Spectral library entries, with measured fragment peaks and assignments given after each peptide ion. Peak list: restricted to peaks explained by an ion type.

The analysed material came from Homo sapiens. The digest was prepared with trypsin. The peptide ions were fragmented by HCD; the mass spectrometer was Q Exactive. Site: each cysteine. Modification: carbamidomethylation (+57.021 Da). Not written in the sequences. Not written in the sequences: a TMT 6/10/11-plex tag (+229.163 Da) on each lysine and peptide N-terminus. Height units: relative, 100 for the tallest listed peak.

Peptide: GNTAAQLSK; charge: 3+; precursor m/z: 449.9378
200.103	7	internal AQ
230.170	24	whole tag
232.157	2	y2^2+
287.191	6	b1
343.724	3	y4-H2O^2+
373.238	3	a2
376.276	33	y1
401.234	20	b2
445.299	1	y2-H2O
463.308	100	y2
474.287	21	y7^2+
484.272	14	b3-H2O
502.282	79	b3
545.324	18	a4
555.310	4	b4-H2O
558.378	1	y3-H2O
573.319	67	b4
576.392	38	y3
616.361	6	a5
644.356	31	b5
686.440	1	y4-H2O
687.426	9	y4-NH3
704.451	4	y4
744.420	5	a6
772.415	20	b6
775.490	3	y5
ID confidence: very high, 99%

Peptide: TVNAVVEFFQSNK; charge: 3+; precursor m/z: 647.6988
120.081	75	immonium F
201.123	5	internal VE-CO
229.118	12	internal VE
230.170	52	whole tag
249.123	7	internal EF-CO
259.107	3	internal EF-H2O
267.148	9	internal FF-CO
276.134	8	internal FQ
277.118	3	internal EF
295.144	3	internal FF
303.222	1	a1
331.217	10	b1
344.203	7	y4-H2O^2+
376.275	26	y1
402.291	3	a2
430.286	10	b2
473.292	5	y2-NH3
490.318	30	y2
516.334	3	a3
544.329	33	b3
559.341	4	y3-H2O
560.323	4	y3-NH3
577.350	63	y3
587.371	16	a4
615.365	100	b4
686.439	14	a5
687.393	4	y4-H2O
688.381	17	y4-NH3
705.408	28	y4
714.434	93	b5
785.506	2	a6
813.502	35	b6
852.477	17	y5
914.549	5	a7
942.545	51	b7
999.544	6	y6
1061.614	4	a8
1089.611	7	b8
1128.593	3	y7
ID confidence: very high, 99%

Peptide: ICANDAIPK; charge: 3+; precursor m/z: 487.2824
133.043	2	immonium C(cam)
186.087	1	internal AN
230.077	3	internal ND
230.170	37	whole tag
237.167	19	y2^2+
301.114	2	internal AND
315.259	7	a1
343.254	18	b1
358.265	2	y1-H2O
376.275	41	y1
435.251	1	y6-NH3^2+
473.328	100	y2
475.290	3	a2
503.285	26	b2
546.327	3	a3
574.322	12	b3
586.413	2	y3
660.368	2	a4
688.365	8	b4
786.370	3	b5-NH3
803.391	79	b5
846.433	4	a6
874.428	25	b6
ID confidence: very high, 99%

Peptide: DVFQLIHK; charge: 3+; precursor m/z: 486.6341
120.081	36	immonium F
230.170	66	whole tag
251.150	3	internal IH
257.171	49	y2^2+
276.134	4	internal FQ
313.712	2	y3^2+
345.197	45	b1
359.249	3	y1-NH3
376.275	100	y1
416.270	22	a2
444.265	89	b2
495.324	5	y2-H2O
513.335	93	y2
563.339	16	a3
591.334	83	b3
626.418	18	y3
691.398	21	a4
719.392	95	b4
739.502	5	y4
804.482	9	a5
815.447	2	b5-NH3
832.476	22	b5
945.558	2	b6
ID confidence: very high, 99%